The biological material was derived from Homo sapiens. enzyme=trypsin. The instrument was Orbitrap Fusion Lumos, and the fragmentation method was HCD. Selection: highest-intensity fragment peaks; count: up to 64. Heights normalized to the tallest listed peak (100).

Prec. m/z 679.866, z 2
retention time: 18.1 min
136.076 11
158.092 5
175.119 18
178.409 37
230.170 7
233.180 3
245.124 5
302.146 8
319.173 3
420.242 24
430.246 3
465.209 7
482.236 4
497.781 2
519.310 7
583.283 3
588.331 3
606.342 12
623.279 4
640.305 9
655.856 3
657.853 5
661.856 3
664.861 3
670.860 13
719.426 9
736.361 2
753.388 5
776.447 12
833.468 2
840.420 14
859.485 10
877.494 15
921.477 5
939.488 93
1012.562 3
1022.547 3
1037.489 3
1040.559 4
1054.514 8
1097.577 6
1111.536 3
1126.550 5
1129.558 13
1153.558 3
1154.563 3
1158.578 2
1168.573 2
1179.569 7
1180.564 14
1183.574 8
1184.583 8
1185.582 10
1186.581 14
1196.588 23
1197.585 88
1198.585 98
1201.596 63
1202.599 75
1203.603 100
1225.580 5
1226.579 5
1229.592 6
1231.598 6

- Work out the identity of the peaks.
  136.08 immonium Y; 158.09 y1-NH3+; 175.12 y1+; 245.12 y2-NH3+; 302.15 y3-NH3+; 319.17 y3+; 420.24 b1+; 465.21 y4-NH3+; 482.24 y4+; 519.31 b2+; 583.28 y5+; 588.33 b3-H2O+; 606.34 b3+; 623.28 y6-NH3+; 640.31 y6+; 670.86 prec-H2O++; 719.43 b4+; 736.36 y7-NH3+; 753.39 y7+; 776.45 b5+; 840.42 y8+; 859.49 b6-H2O+; 877.49 b6+; 921.48 y9-H2O+; 939.49 y9+; 1012.56 a7+; 1022.55 b7-H2O+; 1040.56 b7+; 1097.58 b8+

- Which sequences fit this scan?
  [TMTpro]-DVSLGTYGSR
Confidence in the match: confident, 99%

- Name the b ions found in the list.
  b1, b2, b3, b4, b5, b6, b7 and b8.